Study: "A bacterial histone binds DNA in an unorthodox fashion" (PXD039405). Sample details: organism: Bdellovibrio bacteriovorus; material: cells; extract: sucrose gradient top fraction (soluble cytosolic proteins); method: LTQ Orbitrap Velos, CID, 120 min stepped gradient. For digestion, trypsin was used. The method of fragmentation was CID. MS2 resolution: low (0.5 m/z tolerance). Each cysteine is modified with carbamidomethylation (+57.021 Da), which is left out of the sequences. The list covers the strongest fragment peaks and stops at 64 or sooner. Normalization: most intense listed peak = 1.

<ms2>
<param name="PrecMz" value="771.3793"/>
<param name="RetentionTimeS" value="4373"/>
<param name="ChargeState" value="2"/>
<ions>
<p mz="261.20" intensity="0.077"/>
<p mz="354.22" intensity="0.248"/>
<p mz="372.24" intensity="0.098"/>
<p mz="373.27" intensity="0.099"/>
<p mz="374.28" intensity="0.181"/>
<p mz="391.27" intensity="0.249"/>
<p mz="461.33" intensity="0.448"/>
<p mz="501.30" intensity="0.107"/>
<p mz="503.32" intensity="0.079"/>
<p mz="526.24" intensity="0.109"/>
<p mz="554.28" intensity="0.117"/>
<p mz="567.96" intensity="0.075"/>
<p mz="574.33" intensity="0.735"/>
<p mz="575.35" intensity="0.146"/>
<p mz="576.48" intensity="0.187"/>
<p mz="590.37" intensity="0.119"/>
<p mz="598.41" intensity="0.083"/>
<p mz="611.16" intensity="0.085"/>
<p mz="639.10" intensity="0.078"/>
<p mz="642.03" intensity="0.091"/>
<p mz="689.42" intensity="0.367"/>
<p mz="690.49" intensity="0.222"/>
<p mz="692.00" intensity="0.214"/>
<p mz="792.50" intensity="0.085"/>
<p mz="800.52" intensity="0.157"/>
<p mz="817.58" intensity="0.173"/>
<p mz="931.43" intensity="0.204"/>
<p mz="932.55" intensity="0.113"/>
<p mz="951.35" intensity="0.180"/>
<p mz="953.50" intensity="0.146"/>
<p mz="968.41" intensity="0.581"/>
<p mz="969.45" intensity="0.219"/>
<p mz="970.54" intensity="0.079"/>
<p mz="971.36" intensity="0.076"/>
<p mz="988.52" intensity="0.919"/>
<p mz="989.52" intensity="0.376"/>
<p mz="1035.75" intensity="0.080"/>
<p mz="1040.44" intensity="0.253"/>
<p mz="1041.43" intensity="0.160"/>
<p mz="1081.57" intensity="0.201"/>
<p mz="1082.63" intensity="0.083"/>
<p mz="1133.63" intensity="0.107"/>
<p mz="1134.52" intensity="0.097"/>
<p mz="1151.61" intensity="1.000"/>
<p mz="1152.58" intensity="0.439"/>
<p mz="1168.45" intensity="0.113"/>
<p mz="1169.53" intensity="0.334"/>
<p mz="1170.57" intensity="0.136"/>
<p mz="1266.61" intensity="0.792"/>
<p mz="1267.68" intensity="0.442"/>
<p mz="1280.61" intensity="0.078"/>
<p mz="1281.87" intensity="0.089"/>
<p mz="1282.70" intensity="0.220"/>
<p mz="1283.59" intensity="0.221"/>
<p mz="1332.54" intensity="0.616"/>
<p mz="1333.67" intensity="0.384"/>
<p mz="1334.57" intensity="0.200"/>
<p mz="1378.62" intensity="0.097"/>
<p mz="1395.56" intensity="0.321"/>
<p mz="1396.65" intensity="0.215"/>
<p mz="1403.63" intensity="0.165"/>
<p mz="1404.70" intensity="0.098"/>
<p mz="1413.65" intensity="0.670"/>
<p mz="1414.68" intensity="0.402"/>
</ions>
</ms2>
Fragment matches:
373.27	b3-H2O
374.28	y4
391.27	b3
461.33	y5
526.24	a4
554.28	b4
574.33	y6
575.35	y6 isotope
576.48	y11++
611.16	b5
642.03	b12++
689.42	y7
800.52	y8-NH3
817.58	y8
931.43	y9
932.55	y9 isotope
951.35	b8-NH3
968.41	b8
969.45	b8 isotope
988.52	y10
989.52	y10 isotope
1081.57	b9
1082.63	b9 isotope
1133.63	y11-H2O
1151.61	y11
1152.58	y11 isotope
1168.45	b10
1266.61	y12
1267.68	y12 isotope
1282.70	b12
1283.59	b12 isotope
1378.62	b13-NH3
1395.56	b13
1413.65	y13
1414.68	y13 isotope
Candidates:
  KFDYGNQDISGGIK, 0.99
Chemical formula: C68H104N18O23
Mass error: -5.3 ppm
Matched intensity: 70%
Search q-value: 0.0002
Organism: Bdellovibrio bacteriovorus
Neutral mass: 1540.744 Da
Order not shown by the fragments: none